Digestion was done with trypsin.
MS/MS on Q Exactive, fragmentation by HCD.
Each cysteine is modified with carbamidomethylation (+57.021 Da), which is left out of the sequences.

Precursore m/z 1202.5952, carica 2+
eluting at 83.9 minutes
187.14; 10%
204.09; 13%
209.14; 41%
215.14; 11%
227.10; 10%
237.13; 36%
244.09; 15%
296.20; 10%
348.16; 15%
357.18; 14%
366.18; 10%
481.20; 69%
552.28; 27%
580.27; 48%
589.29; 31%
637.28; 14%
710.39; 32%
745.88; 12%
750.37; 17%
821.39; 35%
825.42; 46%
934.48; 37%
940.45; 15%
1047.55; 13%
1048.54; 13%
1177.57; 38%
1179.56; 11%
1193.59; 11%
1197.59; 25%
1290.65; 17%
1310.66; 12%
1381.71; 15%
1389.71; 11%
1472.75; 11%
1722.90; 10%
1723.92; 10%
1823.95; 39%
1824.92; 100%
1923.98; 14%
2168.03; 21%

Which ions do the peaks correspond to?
[(710.39, "y5"), (825.42, "y6"), (940.45, "y7"), (1197.59, "y10"), (1310.66, "y11"), (1381.71, "y12"), (1824.92, "y16"), (1923.98, "y17"), (2168.03, "y19"), (237.13, "b2"), (366.18, "b3"), (481.20, "b4"), (580.27, "b5"), (1179.56, "y10-H2O"), (348.16, "b3-H2O"), (209.14, "a2"), (552.28, "a5"), (1193.59, "p-H2O(2+)"), (357.18, "internal DLQ")]

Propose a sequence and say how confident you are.
HVEDVPAFQALGSLN(deam)DLQFFR (confidence 0.99)

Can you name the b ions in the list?
b2, b3, b4 and b5.

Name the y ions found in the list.
y5, y6, y7, y10, y11, y12, y16, y17 and y19.